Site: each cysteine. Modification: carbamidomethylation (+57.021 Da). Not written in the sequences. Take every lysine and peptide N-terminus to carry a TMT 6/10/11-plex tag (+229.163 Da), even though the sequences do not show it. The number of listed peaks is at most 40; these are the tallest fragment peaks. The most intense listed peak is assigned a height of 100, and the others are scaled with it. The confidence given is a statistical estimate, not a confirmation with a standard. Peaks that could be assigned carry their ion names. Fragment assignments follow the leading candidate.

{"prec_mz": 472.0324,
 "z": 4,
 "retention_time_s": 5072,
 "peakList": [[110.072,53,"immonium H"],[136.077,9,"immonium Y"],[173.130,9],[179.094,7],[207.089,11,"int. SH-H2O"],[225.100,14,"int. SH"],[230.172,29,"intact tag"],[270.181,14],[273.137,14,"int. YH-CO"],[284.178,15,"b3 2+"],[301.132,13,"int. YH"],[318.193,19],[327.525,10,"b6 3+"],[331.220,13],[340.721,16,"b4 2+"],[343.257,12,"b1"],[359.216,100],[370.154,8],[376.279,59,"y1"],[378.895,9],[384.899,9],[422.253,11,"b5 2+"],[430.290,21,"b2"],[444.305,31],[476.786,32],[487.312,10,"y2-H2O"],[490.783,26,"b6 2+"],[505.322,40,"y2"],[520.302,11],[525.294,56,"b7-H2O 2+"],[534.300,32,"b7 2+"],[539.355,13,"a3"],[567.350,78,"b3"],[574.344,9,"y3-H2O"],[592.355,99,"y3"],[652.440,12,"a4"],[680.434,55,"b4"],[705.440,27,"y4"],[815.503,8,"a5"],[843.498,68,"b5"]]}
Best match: LSHIYHSILSEK - secure
Calculated mass: 1884.0875 Da; Share of listed intensity explained: 76%; Protein: DegT/DnrJ/EryC1/StrS aminotransferase (Dhaf_1037, B8FZM3); Protein positions: 269-280; Order taken from the database: none

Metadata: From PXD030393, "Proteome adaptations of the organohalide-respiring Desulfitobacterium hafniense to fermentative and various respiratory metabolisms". Derived from Desulfitobacterium hafniense DCB-2. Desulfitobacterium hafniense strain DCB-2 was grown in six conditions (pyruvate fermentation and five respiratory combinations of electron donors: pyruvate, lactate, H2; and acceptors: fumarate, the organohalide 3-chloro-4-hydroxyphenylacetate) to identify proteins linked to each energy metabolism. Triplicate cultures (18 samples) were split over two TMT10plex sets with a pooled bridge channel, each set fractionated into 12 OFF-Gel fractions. Sample conditions: strain: DCB-2; material: cells; extract: OFF-Gel peptide fraction; fraction: 09. Proteins were digested with trypsin. The measurements used Orbitrap Fusion Lumos as the mass spectrometer and HCD for fragmentation.